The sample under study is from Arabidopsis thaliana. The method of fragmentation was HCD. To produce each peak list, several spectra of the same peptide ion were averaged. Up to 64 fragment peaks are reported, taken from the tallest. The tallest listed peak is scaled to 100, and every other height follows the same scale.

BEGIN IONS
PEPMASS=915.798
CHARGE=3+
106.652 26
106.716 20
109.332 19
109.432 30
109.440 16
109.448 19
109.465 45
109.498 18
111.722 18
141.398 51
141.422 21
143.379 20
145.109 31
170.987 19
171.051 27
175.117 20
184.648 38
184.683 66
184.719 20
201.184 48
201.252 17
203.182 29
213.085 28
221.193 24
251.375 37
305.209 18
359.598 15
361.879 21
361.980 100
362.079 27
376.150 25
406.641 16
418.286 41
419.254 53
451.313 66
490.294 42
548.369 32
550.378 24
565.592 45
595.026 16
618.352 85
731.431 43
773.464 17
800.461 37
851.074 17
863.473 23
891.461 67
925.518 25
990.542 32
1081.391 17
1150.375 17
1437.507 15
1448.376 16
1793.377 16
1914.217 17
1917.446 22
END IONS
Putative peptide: (itraq8)-NAQLC(cam)VLAEDC(cam)NQPDYVK(itraq8) (confidence 99%)
Mods: an iTRAQ 8-plex tag on the N-terminus, carbamidomethylation on C5, carbamidomethylation on C11 and an iTRAQ 8-plex tag on K18 | Calculated monoisotopic mass: 2744.3723 Da | Explained intensity: 29% | Cleavages seen: 9 of 17 | Source protein: Small ribosomal subunit protein eS12y (RPS12C, Q9SKZ3) | Position in protein: 59-76
Peak annotations: y1 451.313, y2 550.378, y5 925.518, b1 419.254, b2 490.294, b3 618.352, b4 731.431, b5 891.461, b6 990.542, a5 863.473, int(PDY) 376.150, tag ion 305.209